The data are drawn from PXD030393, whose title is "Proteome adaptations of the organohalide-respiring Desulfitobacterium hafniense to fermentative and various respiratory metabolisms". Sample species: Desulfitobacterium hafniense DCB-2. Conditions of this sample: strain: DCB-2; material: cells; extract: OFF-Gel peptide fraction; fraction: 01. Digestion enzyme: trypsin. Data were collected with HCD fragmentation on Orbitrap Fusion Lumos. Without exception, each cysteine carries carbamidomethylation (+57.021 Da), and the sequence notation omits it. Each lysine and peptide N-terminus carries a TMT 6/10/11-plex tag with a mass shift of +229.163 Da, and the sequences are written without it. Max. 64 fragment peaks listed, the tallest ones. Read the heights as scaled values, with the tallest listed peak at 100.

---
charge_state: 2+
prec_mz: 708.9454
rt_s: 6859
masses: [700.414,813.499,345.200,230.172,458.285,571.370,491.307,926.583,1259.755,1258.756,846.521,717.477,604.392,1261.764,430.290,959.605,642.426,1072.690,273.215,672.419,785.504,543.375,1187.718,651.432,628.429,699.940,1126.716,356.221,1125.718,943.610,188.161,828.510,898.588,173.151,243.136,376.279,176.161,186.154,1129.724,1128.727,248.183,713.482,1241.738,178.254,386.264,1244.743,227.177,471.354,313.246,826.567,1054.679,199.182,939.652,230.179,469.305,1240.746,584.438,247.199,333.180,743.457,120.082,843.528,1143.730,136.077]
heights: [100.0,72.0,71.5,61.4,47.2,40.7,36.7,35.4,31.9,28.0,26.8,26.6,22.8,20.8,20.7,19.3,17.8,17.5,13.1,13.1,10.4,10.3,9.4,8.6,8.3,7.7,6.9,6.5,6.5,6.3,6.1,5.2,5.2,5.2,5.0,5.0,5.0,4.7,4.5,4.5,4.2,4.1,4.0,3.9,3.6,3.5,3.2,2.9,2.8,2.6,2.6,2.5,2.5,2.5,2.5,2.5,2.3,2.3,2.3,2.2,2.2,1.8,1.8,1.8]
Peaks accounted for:
y2+ +KD: 491.307
y3+ +I: 604.392
y4+ +L: 717.477
y5+ +E: 846.521
y6+ +L: 959.605
y7+ +L: 1072.690
b1+ +D: 345.200
b2+ +L: 458.285
b3+ +L: 571.370
b4+ +E: 700.414
b5+ +L: 813.499
b6+ +I: 926.583
b7++ +K: 642.426
y5-H2O+: 828.510
y7-H2O+: 1054.679
a2+: 430.290
a3+: 543.375
a4+: 672.419
a5+: 785.504
a6+: 898.588
prec-H2O++: 699.940
int LL-CO: 199.182
int LL: 227.177
int LE: 243.136
int LLE: 356.221
int LLEL: 469.305
int IK: 471.354
int LIK: 584.438
int ELIK: 713.482
whole tag: 230.172
Sequences that fit: {"DLLELIKD": "99%"}
PTMs: only the fixed ones
Calculated monoisotopic mass: 1415.8641 Da
Precursor error: +8.5 ppm
Intensity explained: 76%
Cleavages seen: 7 of 7
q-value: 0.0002
Protein: Phosphoglucomutase (Dhaf_2815, B8FXC0)
Organism: Desulfitobacterium hafniense
Observed mass: 1415.876 Da
Order taken from the database: none